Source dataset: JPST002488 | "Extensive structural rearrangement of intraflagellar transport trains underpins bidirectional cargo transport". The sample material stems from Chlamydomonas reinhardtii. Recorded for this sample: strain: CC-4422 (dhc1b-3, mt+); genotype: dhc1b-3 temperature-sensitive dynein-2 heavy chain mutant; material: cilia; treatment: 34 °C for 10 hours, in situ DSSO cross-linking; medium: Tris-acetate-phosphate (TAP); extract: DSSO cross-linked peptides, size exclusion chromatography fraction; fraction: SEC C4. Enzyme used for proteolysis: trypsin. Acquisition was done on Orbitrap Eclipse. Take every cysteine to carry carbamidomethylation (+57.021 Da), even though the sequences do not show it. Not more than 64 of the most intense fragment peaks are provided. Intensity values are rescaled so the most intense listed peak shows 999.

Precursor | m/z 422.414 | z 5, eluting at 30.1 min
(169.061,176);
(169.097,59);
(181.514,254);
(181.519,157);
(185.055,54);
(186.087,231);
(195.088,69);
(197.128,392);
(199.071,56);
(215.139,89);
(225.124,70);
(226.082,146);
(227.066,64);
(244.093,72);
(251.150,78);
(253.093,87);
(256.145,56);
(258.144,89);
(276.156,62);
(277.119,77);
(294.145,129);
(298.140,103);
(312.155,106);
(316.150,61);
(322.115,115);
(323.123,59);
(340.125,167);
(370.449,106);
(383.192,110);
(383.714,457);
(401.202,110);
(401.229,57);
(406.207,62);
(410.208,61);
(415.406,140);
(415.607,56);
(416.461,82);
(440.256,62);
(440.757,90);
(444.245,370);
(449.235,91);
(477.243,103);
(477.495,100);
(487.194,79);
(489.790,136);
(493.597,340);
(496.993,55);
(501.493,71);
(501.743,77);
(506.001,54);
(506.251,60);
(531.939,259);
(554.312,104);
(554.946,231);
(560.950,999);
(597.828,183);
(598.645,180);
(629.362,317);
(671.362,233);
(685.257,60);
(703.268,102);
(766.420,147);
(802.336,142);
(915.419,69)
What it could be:
1. ANELSDHFSEVLHGKPAEK | 0.99
Bonds covered: 14 of 18; Protein: Uncharacterized protein (CHLRE_09g387912v5, A0A2K3DDV8); Protein positions: 544-562; Measured neutral mass: 2107.034 Da
Marked peaks: 169.061 b2-NH3; 169.097 PA internal; 186.087 b2; 195.088 HG internal; 226.082 NE-H2O internal; 244.093 NE internal; 251.150 LH internal; 253.093 DH internal; 256.145 y7^3+; 258.144 y2-H2O; 276.156 y2; 298.140 PAE internal; 316.150 LSD internal; 322.115 SDH-H2O internal; 340.125 SDH internal; 383.714 y7^2+; 410.208 b4-H2O; 440.256 y8^2+; 444.245 y4; 487.194 SDHF internal; 489.790 y9^2+; 493.597 y13^3+; 531.939 y14^3+; 554.312 y10^2+; 560.950 y15^3+; 597.828 y11^2+; 598.645 y16^3+; 629.362 y6; 671.362 y12^2+; 766.420 y7